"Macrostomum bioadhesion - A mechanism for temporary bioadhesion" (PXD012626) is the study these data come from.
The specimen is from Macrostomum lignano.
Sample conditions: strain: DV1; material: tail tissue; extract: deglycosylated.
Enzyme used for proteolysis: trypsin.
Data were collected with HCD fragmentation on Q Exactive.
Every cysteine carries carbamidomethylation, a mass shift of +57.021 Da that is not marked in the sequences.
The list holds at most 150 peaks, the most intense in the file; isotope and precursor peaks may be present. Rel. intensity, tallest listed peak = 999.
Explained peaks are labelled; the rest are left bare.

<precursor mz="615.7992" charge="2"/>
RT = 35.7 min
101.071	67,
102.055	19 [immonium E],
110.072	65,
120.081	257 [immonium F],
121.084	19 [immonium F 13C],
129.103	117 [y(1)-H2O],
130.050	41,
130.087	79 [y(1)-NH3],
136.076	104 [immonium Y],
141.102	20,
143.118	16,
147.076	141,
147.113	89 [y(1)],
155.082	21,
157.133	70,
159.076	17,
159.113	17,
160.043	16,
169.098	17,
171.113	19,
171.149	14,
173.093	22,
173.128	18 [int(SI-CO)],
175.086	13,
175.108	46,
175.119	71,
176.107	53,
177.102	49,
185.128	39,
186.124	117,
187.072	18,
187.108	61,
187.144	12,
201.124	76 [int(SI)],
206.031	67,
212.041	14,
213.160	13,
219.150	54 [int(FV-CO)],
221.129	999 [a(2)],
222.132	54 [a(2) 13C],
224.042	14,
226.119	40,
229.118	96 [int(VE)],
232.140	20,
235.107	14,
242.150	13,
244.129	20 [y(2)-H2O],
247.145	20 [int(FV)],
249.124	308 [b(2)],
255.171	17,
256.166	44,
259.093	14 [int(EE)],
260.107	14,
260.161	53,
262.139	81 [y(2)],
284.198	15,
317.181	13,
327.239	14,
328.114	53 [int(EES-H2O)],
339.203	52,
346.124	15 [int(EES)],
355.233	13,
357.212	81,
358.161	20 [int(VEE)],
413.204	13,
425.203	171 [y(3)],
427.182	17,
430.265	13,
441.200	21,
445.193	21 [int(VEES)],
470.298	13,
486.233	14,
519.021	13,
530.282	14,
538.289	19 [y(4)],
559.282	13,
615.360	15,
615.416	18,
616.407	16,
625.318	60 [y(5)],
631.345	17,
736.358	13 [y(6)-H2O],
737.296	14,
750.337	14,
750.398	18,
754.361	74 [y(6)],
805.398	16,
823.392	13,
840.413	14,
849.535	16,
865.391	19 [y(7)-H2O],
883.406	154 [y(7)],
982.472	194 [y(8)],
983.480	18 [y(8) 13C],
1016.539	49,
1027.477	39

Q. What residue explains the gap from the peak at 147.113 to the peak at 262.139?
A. With a residue mass of 115.027, aspartate (D) matches the gap of 115.026.

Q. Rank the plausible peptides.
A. TFVEESIYDK, 0.99